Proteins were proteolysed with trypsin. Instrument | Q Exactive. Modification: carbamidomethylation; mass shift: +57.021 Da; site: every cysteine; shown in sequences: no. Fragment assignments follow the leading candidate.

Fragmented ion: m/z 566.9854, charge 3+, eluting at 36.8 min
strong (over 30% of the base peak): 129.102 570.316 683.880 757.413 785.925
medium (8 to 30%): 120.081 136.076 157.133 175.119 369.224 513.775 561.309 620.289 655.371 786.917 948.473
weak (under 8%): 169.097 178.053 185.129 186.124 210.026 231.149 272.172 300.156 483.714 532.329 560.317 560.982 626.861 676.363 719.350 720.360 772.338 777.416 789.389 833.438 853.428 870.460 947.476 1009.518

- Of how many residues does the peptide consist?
  Number of residues: 18.

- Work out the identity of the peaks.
  175.119 -> y1; 272.172 -> y2; 369.224 -> y3; 870.460 -> y9; 513.775 -> y11++; 570.316 -> y12++; 626.861 -> y13++; 655.371 -> y14++; 683.880 -> y15++; 757.413 -> y16++; 785.925 -> y17++; 186.124 -> b2; 560.317 -> b6; 853.428 -> y9-NH3; 1009.518 -> y11-NH3; 777.416 -> y17-NH3++; 169.097 -> b2-NH3; 560.982 -> precursor-H2O+++; 561.309 -> precursor-NH3+++; 120.081 -> F immonium

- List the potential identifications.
  KGFGGILGVGGGSSRPPR (near certain)